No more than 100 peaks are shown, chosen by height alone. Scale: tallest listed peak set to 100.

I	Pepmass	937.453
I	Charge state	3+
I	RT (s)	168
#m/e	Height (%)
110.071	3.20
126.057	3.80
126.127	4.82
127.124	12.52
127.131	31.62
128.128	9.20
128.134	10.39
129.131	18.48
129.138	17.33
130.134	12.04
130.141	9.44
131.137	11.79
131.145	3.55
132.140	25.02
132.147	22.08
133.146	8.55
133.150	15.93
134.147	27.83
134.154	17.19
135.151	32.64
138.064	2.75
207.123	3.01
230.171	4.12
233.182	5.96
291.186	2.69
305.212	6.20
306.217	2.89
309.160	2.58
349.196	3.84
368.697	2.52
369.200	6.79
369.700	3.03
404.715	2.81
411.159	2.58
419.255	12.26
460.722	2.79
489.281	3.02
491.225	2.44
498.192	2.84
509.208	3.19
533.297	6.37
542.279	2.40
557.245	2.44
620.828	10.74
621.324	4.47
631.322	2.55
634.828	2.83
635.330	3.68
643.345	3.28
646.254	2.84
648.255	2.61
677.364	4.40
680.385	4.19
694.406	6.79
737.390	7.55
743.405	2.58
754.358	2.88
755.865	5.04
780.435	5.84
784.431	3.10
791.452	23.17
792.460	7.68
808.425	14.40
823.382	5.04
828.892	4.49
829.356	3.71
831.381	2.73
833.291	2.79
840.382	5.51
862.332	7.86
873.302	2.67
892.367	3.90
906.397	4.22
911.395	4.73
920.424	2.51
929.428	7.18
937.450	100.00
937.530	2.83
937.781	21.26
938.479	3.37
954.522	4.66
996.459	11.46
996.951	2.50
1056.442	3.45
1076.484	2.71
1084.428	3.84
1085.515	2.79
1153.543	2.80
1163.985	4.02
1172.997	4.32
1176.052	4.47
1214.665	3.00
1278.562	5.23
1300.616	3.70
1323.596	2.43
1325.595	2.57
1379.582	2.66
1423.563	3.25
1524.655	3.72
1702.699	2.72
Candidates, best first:
1. [TMTpro]-NNFGAEPPHQNGEC[Carbamidomethyl]YPNEK[TMTpro] (prob. 0.99)
Mods: a TMTpro tag on the N-terminus, carbamidomethylation on C14 and a TMTpro tag on K19 | Chemical formula: C109[13C]14H182N30[15N]4O39S | Calculated monoisotopic mass: 2809.3375 Da | Protein match: Heat shock protein 105 kDa (HSPH1, Q92598) | Precursor neutral mass: 2809.337 Da
Peaks accounted for: 110.07 (imm(H)); 126.13 (tag reporter); 127.12 (tag reporter); 127.13 (tag reporter); 128.13 (tag reporter); 128.13 (tag reporter); 129.13 (tag reporter); 129.14 (tag reporter); 130.13 (tag reporter); 130.14 (tag reporter); 131.14 (tag reporter); 131.15 (tag reporter); 132.14 (tag reporter); 132.15 (tag reporter); 133.15 (tag reporter); 133.15 (tag reporter); 134.15 (tag reporter); 134.15 (tag reporter); 135.15 (tag reporter); 305.21 (whole tag); 306.22 (whole tag iso1); 419.26 (b1); 533.30 (b2); 634.83 (b9 2+); 635.33 (b9 2+ iso1); 694.41 (y3); 737.39 (b4); 755.87 (b11 2+); 780.44 (a5); 791.45 (y4); 792.46 (y4 iso1); 808.43 (b5); 831.38 (y11-H2O 2+); 840.38 (y11 2+); 937.45 (parent 3+); 937.78 (parent 3+ iso1); 954.52 (y5); 1300.62 (y8)

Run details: The biological material was derived from Homo sapiens. Sample details: run type: fraction series; material: spinal cord tissue; extract: high-pH reversed-phase peptide fraction; fraction: 55. Proteolytic enzyme: trypsin. MS2 spectra: HCD, acquired on Orbitrap Astral.